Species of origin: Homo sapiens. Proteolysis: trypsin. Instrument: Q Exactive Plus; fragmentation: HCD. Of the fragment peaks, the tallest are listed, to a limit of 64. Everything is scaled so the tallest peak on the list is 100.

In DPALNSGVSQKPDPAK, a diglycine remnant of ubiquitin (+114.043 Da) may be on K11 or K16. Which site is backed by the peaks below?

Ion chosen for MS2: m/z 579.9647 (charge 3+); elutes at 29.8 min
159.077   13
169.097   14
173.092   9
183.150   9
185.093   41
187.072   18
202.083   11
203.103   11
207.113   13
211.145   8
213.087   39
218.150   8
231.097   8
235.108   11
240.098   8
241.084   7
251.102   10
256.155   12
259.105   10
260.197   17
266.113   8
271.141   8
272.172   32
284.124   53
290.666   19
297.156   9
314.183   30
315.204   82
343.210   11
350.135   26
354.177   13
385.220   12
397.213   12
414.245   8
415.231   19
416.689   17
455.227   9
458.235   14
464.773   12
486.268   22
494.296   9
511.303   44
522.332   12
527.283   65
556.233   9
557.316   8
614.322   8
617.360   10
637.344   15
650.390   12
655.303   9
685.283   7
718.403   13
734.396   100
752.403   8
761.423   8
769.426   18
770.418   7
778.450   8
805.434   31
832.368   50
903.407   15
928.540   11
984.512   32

Localization to K11 is in line with y(2) at 218.150, y(3) at 315.204 and y(5) at 527.283; localization to K16 is not. K11 is the modified position, so the peptide reads DPALNSGVSQK(+114.04)PDPAK.

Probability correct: 99%
Peaks accounted for: 185.093 (a(2)) | 213.087 (b(2)) | 218.150 (y(2)) | 259.105 (NSG internal) | 266.113 (b(3)-H2O) | 284.124 (b(3)) | 315.204 (y(3)) | 385.220 (y(6)++) | 397.213 (b(4)) | 455.227 (K(+114.04)PD internal) | 458.235 (SQK(+114.04) internal) | 527.283 (y(5)) | 614.322 (y(11)++) | 655.303 (b(7)) | 752.403 (y(6)-NH3) | 769.426 (y(6)) | 984.512 (y(8))